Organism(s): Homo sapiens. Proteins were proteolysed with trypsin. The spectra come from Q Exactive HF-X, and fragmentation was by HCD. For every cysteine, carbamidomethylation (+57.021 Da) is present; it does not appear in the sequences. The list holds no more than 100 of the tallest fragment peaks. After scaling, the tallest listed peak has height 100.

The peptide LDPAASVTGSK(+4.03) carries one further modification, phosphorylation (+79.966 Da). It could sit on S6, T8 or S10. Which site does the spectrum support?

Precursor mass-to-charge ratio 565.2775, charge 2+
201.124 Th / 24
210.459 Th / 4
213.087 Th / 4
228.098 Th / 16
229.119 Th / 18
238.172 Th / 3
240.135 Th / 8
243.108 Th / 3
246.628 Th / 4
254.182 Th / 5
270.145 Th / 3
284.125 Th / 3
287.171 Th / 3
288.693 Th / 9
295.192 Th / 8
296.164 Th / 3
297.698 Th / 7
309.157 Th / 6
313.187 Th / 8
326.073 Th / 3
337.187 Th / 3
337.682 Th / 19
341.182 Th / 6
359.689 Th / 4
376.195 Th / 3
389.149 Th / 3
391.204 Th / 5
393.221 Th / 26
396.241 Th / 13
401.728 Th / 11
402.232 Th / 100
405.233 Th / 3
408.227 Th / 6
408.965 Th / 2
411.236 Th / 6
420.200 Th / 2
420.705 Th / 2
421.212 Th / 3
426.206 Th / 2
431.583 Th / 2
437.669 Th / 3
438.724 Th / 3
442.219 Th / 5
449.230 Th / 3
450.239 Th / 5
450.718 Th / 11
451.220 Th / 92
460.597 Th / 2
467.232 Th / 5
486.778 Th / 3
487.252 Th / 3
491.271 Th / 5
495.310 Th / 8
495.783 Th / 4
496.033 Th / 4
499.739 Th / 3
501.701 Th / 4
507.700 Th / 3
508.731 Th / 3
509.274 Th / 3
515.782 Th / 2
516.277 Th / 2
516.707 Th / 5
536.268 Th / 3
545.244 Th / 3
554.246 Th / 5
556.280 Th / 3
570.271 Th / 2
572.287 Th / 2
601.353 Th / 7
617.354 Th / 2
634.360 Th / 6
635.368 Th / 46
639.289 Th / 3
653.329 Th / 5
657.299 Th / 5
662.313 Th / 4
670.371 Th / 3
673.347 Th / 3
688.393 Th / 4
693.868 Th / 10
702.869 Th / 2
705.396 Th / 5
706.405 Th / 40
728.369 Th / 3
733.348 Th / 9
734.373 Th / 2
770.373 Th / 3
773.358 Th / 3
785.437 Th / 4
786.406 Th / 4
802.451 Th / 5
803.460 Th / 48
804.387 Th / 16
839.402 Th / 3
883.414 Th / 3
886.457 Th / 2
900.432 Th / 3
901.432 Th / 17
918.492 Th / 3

The modification sits at S6, so the peptide is LDPAAS(+79.97)VTGSK(+4.03). Checked against y4+ at 396.241 and y5+ at 495.310: S6 fits, no fit for T8. The ion evidence from y3+ at 295.192, y4+ at 396.241 and y5+ at 495.310 matches a modified S6 and not a modification on S10.

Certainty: 0.99
Peaks accounted for: 402.232 (y9-H3PO4++) | 451.220 (y9++) | 803.460 (y9-H3PO4+) | 635.368 (y7-H3PO4+) | 706.405 (y8-H3PO4+) | 201.124 (a2+) | 229.119 (b2+) | 901.432 (y9+) | 804.387 (y8+) | 396.241 (y4+) | 733.348 (y7+) | 240.135 (internal PAA) | 295.192 (y3+) | 495.310 (y5+) | 442.219 (y9-H2O++) | 450.239 (b5-H2O+) | 213.087 (internal DP) | 662.313 (y6+) | 556.280 (precursor-H2O++) | 918.492 (y10-H3PO4+) | 508.731 (y10++) | 284.125 (internal DPA) | 883.414 (y9-H2O+) | 238.172 (y2+)